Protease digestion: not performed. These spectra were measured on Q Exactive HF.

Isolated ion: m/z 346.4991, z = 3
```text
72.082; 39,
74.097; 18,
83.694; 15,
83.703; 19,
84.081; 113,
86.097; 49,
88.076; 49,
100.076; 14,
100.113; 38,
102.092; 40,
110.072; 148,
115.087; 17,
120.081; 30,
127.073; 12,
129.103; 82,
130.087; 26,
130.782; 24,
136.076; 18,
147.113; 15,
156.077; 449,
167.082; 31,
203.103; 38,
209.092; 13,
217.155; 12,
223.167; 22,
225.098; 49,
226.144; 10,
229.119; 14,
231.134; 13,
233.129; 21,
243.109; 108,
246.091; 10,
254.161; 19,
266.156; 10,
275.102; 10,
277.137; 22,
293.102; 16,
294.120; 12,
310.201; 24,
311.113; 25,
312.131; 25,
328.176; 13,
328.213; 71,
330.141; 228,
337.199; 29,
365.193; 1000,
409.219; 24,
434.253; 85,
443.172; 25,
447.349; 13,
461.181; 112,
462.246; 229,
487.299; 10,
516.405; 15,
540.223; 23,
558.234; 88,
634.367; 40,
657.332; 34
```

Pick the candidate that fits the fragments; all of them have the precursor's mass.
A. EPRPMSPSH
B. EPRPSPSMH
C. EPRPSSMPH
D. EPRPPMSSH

It's D: EPRPPMSSH. Matching b and y ions: 3 for A, 2 for B, 2 for C and 5 for D.

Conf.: 0.99
Annotated peaks: Imm-H = 110.072; y1 = 156.077; b2-H2O = 209.092; y2-H2O = 225.098; y2 = 243.109; internal PR = 254.161; y3-H2O = 312.131; y3 = 330.141; b3-H2O = 365.193; y4-H2O = 443.172; y4 = 461.181; b4-H2O = 462.246; y5-H2O = 540.223; y5 = 558.234